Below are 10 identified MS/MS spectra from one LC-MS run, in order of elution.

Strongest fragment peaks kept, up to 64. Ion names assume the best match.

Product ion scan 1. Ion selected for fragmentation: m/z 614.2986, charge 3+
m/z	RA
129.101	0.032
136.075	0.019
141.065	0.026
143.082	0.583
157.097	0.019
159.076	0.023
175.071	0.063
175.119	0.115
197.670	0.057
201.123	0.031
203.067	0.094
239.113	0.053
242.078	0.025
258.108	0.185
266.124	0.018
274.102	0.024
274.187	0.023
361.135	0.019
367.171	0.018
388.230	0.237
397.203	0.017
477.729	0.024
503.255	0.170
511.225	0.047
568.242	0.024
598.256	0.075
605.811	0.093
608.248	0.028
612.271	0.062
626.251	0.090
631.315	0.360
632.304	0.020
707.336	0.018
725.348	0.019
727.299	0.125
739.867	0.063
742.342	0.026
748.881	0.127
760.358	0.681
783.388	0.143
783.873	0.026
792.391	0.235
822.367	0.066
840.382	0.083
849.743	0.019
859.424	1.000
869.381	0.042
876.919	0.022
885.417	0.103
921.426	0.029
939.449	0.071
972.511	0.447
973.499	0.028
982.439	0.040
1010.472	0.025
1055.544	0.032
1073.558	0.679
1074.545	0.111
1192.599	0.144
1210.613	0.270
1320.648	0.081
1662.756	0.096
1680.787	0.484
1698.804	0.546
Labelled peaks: y1 +R = 175.119, y2 +V = 274.187, y3 +N = 388.230, y4 +D = 503.255, y5 +Q = 631.315, y6 +E = 760.358, y7 +V = 859.424, y8 +I = 972.511, y9 +T = 1073.558, y10 +H = 1210.613, y10^2+ = 605.811, y13^2+ +GTQ = 748.881, y14^2+ +S = 792.391, y15 +D = 1698.804, y16^2+ +A = 885.417, b2 +AA = 143.082, b3 +D = 258.108, b9 = 869.381, y6-H2O = 742.342, y9-H2O = 1055.544, y10-H2O = 1192.599, y13-H2O^2+ = 739.867, y14-H2O^2+ = 783.388, y14-NH3^2+ = 783.873, y15-H2O = 1680.787, int(GT-H2O) = 141.065, int(GT) = 159.076, int(DS-CO) = 175.071, int(DS) = 203.067, int(HT) = 239.113, int(QH) = 266.124, int(ADS) = 274.102, int(DSGT) = 361.135, int(TQH) = 367.171
Hits:
  AADSGTQHTIVEQDNVR: high
Species: Sordaria macrospora

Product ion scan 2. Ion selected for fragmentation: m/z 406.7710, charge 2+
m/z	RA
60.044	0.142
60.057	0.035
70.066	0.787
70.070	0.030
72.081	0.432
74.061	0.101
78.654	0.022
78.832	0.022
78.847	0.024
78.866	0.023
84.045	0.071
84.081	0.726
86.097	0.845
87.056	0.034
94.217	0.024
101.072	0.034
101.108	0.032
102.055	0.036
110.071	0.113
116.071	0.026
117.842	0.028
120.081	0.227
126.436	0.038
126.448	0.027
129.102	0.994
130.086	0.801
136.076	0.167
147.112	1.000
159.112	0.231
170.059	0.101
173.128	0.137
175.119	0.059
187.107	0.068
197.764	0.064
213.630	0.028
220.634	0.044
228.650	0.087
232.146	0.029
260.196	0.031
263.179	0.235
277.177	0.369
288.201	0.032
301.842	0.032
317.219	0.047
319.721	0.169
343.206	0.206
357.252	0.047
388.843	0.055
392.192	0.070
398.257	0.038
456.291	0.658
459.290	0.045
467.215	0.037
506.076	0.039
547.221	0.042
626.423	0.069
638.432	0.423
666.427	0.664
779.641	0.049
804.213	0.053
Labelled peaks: y1 +K = 147.112, y2 +L = 260.196, y3 +P = 357.252, b2 +SV = 187.107, b3 +R = 343.206, b4 +L = 456.291, b4^2+ = 228.650, b5^2+ +P = 277.177, b6 +L = 666.427, y1-H2O = 129.102, y1-NH3 = 130.086, a1 = 60.044, a2 = 159.112, a6 = 638.432, precursor-NH3^2+ = 398.257, P immonium = 70.066, V immonium = 72.081, K-NH3 immonium = 84.081, L/I immonium = 86.097, K immonium = 101.108
Hits:
  SVRLPLK: fairly high
Species: Sordaria macrospora

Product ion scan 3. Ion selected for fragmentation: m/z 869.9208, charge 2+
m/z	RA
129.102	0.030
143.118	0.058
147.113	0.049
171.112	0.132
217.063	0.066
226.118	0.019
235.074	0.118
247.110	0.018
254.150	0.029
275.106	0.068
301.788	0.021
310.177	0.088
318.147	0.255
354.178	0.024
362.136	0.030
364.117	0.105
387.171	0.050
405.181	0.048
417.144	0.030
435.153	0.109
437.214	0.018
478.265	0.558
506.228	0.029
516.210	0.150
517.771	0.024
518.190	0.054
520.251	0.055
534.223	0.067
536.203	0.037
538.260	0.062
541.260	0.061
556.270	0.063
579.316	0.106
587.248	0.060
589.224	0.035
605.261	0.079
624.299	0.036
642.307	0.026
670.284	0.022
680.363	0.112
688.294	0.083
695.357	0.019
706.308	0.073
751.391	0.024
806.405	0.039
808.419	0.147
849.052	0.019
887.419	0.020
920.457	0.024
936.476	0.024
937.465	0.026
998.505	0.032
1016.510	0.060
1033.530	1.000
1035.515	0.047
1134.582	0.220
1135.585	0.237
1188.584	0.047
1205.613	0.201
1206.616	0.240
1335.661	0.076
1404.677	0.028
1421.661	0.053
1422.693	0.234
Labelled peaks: y1 +K = 147.113, y2 +Y = 310.177, y4 +PA = 478.265, y5 +T = 579.316, y6 +T = 680.363, y7 +A = 751.391, y8 +G = 808.419, y9 +Q = 936.476, y10 +P = 1033.530, y11 +T = 1134.582, y12 +A = 1205.613, b2 +AV = 171.112, b3 +M[Oxidation] = 318.147, b4 +S = 405.181, b5 +E = 534.223, b6 +A = 605.261, b7 +T = 706.308, y1-H2O = 129.102, y10-NH3 = 1016.510, y12-NH3 = 1188.584, y14-NH3 = 1404.677, b3-CH4SO = 254.150, b4-H2O = 387.171, b5-H2O = 516.210, b6-CH4SO = 541.260, b6-H2O = 587.248, b7-CH4SO = 642.307, b7-H2O = 688.294, a2 = 143.118, a5 = 506.228, int(M[Oxidation]S-H2O) = 217.063, int(PQ) = 226.118, int(M[Oxidation]S) = 235.074, int(VM[Oxidation]) = 247.110, int(PQGA) = 354.178, int(M[Oxidation]SE) = 364.117, int(M[Oxidation]SEA) = 435.153, int(PQGATT) = 556.270, y11 isotope = 1135.585, y12 isotope = 1206.616
Hits:
  AVM[Oxidation]SEATPQGATTPAYK: high
Species: Sordaria macrospora

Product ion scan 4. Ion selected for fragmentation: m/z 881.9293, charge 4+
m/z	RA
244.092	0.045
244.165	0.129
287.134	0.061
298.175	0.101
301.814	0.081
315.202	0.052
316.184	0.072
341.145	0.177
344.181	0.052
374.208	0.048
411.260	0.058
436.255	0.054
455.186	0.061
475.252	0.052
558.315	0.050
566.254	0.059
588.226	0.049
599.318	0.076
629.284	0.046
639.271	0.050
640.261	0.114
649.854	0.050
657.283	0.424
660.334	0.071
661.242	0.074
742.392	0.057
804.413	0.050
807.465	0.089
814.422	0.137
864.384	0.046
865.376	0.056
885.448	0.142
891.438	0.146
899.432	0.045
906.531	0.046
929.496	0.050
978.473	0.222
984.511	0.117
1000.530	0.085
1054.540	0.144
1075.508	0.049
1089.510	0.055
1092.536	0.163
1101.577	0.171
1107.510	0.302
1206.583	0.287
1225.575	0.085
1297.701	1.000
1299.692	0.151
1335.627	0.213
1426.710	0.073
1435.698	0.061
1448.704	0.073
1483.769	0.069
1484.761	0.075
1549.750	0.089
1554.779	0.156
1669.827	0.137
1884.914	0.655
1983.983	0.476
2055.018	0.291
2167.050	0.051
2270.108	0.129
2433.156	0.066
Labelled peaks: y2 +PK = 244.165, y3 +A = 315.202, y8 = 929.496, y9 +A = 1000.530, y10 +T = 1101.577, y12 +PV = 1297.701, y14 +GE = 1483.769, y14^2+ = 742.392, y16 +DA = 1669.827, y18 +SQ = 1884.914, y19 +V = 1983.983, y20 +A = 2055.018, y22 +SQ = 2270.108, y23 +Y = 2433.156, b6 = 657.283, b11 = 1092.536, y3-NH3 = 298.175, b6-H2O = 639.271, b6-NH3 = 640.261, b9-H2O = 864.384, b9-NH3 = 865.376, b11-NH3 = 1075.508, a6 = 629.284, int(NE) = 244.092, int(SQA) = 287.134, int(PNE) = 341.145, int(PLY) = 374.208, int(PGAPL) = 436.255, int(NPNE) = 455.186, int(PNEPGA) = 566.254, int(PGAPLY) = 599.318, int(PLYSQA) = 660.334, y14 isotope = 1484.761
Hits:
  TTNPNEPGAPLYSQAVSQDAGEPVTADEIEKAPK: fairly high
Species: Sordaria macrospora

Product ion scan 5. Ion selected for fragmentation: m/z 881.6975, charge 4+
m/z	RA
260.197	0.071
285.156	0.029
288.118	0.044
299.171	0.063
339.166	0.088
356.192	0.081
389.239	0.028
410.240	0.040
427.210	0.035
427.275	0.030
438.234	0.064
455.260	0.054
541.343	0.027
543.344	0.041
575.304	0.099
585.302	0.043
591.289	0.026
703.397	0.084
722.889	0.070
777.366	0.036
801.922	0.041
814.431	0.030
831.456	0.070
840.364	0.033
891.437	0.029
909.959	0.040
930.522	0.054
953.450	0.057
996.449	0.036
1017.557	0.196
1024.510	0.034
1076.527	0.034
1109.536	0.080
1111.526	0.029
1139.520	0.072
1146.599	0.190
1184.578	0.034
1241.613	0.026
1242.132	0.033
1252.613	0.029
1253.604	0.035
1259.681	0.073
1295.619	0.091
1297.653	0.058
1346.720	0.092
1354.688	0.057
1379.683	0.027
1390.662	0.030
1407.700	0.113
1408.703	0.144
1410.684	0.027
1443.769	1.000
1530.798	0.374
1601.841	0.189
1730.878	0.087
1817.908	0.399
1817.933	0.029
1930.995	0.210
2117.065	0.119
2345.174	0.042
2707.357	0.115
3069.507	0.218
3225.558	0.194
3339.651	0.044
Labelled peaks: y2 +LK = 260.197, y3 +E = 389.239, y5 +GE = 575.304, y6 +K = 703.397, y7 +Q = 831.456, y8 +V = 930.522, y9 +S = 1017.557, y10 +E = 1146.599, y11 +L = 1259.681, y12 +S = 1346.720, y13 +P = 1443.769, y14 +S = 1530.798, y15 +A = 1601.841, y16 +E = 1730.878, y17 +S = 1817.908, y18 +I = 1930.995, y19 +W = 2117.065, y21 +DL = 2345.174, y24 +PQH = 2707.357, y27 +FTN = 3069.507, b3 +ANI = 299.171, b4 +G = 356.192, b5 +V = 455.260, b13 = 1407.700, y7-NH3 = 814.431, b4-NH3 = 339.166, b5-NH3 = 438.234, b6-NH3 = 585.302, b13-NH3 = 1390.662, b17-NH3^2+ = 953.450, int(NIG) = 285.156, int(SEA) = 288.118, int(PQHDL) = 591.289, int(PQHDLW) = 777.366, b13 isotope = 1408.703
Hits:
  ANIGVFTNPQHDLWISEASPSLESVQKGEELK: high
Species: Sordaria macrospora

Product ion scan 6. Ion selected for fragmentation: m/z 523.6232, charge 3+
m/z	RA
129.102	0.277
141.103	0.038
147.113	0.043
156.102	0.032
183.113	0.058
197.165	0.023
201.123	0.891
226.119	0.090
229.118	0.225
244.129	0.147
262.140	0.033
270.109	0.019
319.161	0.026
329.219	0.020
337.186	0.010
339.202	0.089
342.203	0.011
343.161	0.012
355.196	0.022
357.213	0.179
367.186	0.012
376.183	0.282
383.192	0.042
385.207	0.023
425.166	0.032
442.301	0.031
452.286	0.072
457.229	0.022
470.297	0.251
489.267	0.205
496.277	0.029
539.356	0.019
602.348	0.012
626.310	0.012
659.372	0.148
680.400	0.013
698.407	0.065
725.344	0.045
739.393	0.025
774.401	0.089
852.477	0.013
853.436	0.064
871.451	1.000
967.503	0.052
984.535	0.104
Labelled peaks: y1 +K = 147.113, y2 +D = 262.140, y3 +G = 319.161, y4 +G = 376.183, y5 +I = 489.267, y6 +L = 602.348, y7 +G = 659.372, y8 +D = 774.401, y9 +P = 871.451, y10 +I = 984.535, b2 +DL = 229.118, b3 +L = 342.203, b4 +D = 457.229, b6 +KI = 698.407, b9 +PDG = 967.503, y1-H2O = 129.102, y2-H2O = 244.129, y9-H2O = 853.436, b6-H2O = 680.400, a2 = 201.123, int(PDG) = 270.109, int(IGGD) = 343.161, int(LDK) = 357.213, int(IPDG) = 383.192, int(LLDK) = 470.297, int(PDGLI) = 496.277
Hits:
  DLLDKIPDGLIGGDK: high
Species: Sordaria macrospora

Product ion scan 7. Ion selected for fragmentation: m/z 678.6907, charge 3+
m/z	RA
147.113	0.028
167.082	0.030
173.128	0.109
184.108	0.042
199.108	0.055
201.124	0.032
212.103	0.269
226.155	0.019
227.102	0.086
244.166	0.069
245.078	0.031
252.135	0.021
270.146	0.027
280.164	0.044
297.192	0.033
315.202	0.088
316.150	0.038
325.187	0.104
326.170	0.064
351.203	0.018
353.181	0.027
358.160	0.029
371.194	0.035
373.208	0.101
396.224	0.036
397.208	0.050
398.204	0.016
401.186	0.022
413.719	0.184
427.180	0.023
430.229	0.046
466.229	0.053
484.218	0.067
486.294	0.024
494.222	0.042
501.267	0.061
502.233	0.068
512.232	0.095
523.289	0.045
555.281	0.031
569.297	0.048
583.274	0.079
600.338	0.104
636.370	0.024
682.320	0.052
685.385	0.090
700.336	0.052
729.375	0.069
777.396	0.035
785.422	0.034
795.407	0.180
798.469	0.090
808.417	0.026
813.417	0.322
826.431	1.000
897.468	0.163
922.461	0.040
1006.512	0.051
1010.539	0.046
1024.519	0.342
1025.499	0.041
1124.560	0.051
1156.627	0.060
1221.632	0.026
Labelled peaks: y1 +K = 147.113, y2 +P = 244.166, y3 +A = 315.202, y4 +D = 430.229, y5 +A = 501.267, y6 +V = 600.338, y7 +E = 729.375, y8 +P = 826.431, y8^2+ = 413.719, y9 +A = 897.468, b2 +TP = 199.108, b3 +A = 270.146, b4 +T = 371.194, b5 +M = 502.233, b7 +PT = 700.336, b8 +L = 813.417, b10 +PN = 1024.519, y2-H2O = 226.155, y3-H2O = 297.192, y8-H2O = 808.417, b3-H2O = 252.135, b4-H2O = 353.181, b5-H2O = 484.218, b7-H2O = 682.320, b8-H2O = 795.407, b10-H2O = 1006.512, a8 = 785.422, int(PN-CO) = 184.108, int(PN) = 212.103, int(PE) = 227.102, int(LPN) = 325.187, int(PEV) = 326.170, int(PNLA) = 396.224, int(APEV) = 397.208, int(PATM) = 401.186, int(PEVAD) = 512.232, int(PTLPN) = 523.289, int(PEVADA) = 583.274, int(PTLPNL) = 636.370
Hits:
  TPATMPTLPNLAPEVADAPK: high
Species: Sordaria macrospora
Likely interfering peptide: SLDELLAQLPEK/2 at m/z 678.37, with b2 = 201.124, b3 = 316.150, y3 = 373.208, y4 = 486.294, y6 = 685.385, y7 = 798.469

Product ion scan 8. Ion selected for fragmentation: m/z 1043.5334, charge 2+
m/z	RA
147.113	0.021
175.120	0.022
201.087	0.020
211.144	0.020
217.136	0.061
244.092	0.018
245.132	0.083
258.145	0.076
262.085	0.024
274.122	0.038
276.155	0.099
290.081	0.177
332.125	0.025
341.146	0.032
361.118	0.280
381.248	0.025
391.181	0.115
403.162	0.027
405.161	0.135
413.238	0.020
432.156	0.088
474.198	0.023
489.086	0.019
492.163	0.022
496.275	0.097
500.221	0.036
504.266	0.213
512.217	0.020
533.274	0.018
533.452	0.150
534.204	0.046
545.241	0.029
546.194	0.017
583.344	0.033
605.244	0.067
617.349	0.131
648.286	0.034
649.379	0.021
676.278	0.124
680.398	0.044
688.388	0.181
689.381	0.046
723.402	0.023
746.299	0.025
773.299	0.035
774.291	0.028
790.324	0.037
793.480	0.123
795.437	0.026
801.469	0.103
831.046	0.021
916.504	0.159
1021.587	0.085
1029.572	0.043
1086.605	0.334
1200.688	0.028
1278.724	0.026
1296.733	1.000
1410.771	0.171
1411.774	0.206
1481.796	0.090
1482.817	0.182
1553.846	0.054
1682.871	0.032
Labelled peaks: y1 +K = 147.113, y2 +E = 276.155, y3 +D = 391.181, y4 +L = 504.266, y5 +I = 617.349, y6 +A = 688.388, y7 +I = 801.469, y8 +D = 916.504, y9 +I = 1029.572, y10 +G = 1086.605, y12 +PL = 1296.733, y13 +N = 1410.771, b2 +ML = 245.132, b3 +C[Carbamidomethyl] = 405.161, b4 +E = 534.204, b5 +A = 605.244, b6 +A = 676.278, b7 +N = 790.324, y2-H2O = 258.145, y12-H2O = 1278.724, b7-NH3 = 773.299, a2 = 217.136, a6 = 648.286, int(EA) = 201.087, int(PL) = 211.144, int(C[Carbamidomethyl]E-CO) = 262.085, int(LC[Carbamidomethyl]) = 274.122, int(C[Carbamidomethyl]E) = 290.081, int(C[Carbamidomethyl]EA) = 361.118, int(PLGI) = 381.248, int(LC[Carbamidomethyl]E) = 403.162, int(IDIA) = 413.238, int(C[Carbamidomethyl]EAA) = 432.156, int(LC[Carbamidomethyl]EA) = 474.198, int(PLGID) = 496.275, y13 isotope = 1411.774
Hits:
  MLC[Carbamidomethyl]EAANPLGIDIAILDEK: high
Species: Sordaria macrospora

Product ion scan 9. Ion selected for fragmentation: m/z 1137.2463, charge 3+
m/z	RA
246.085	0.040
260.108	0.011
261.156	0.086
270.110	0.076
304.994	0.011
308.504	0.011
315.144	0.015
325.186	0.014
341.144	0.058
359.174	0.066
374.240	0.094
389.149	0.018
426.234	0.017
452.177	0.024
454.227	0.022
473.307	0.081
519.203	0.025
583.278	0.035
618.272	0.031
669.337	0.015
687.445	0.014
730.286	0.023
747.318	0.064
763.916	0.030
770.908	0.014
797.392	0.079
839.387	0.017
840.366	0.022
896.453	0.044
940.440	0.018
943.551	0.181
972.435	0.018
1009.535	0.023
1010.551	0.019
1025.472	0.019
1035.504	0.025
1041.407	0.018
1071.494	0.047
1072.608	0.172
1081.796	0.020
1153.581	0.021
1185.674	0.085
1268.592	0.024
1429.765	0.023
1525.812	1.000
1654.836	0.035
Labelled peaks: y3 +GGK = 261.156, y4 +L = 374.240, y5 +V = 473.307, y7 +TI = 687.445, y10 +GAQ = 943.551, y11 +E = 1072.608, y12 +L = 1185.674, y16 = 1525.812, y17 +E = 1654.836, b3 +NML = 359.174, b4 +C[Carbamidomethyl] = 519.203, b5 +V = 618.272, b6 +E = 747.318, b9 +PGA = 972.435, b10 +V = 1071.494, b6-NH3 = 730.286, int(C[Carbamidomethyl]V) = 260.108, int(PGD) = 270.110, int(WQ) = 315.144, int(PGAV) = 325.186, int(PGDA) = 341.144, int(C[Carbamidomethyl]VE) = 389.149, int(PGDAL) = 454.227
Hits:
  NMLC[Carbamidomethyl]VEPGAVGTWQVLEPGDALEGAQTIVLGGK: fairly high
Species: Sordaria macrospora

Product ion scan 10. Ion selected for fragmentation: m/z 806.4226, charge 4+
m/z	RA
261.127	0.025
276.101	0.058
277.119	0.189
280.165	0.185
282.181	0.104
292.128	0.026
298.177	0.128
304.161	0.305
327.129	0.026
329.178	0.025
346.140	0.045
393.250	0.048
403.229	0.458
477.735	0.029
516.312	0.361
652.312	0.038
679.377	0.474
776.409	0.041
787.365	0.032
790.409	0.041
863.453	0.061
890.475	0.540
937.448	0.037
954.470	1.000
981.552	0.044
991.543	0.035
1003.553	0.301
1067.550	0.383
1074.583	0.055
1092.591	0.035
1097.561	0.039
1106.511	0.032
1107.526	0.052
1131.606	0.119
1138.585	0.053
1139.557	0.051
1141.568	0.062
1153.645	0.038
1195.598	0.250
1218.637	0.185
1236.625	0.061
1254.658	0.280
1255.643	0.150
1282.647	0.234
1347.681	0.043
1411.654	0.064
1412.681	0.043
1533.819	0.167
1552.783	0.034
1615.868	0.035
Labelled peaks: y2 +ER = 304.161, y3 +V = 403.229, y4 +L = 516.312, y5 +Y = 679.377, y7 +M[Oxidation]Q = 954.470, y7^2+ = 477.735, y8 +I = 1067.550, y9 +A = 1138.585, y10 +G = 1195.598, y11 +S = 1282.647, b3 +IPA = 282.181, b9 = 981.552, b12 +DGT = 1254.658, b15^2+ +PIS = 776.409, y6-NH3 = 790.409, y7-CH4SO = 890.475, y7-NH3 = 937.448, y8-CH4SO = 1003.553, y10-CH4SO = 1131.606, y11-CH4SO = 1218.637, y12-CH4SO = 1347.681, b12-H2O = 1236.625, b15-H2O = 1533.819, int(IM[Oxidation]) = 261.127, int(M[Oxidation]Q) = 276.101, int(FE) = 277.119, int(PIS-H2O) = 280.165, int(QY) = 292.128, int(PIS) = 298.177
Hits:
  IPALTDKLEDGTPISLFESGAIM[Oxidation]QYLVER: fairly high
Species: Sordaria macrospora

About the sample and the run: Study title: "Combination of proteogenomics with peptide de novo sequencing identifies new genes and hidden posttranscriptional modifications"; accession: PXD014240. Taxon: Sordaria macrospora. Experimental condition: strain: R19027 (wild type); genotype: wild type; genome: PRJNA391581; material: mycelium; time: 7 days; medium: BMM liquid medium; method: trypsin digestion, pH 8. Proteins were digested with trypsin.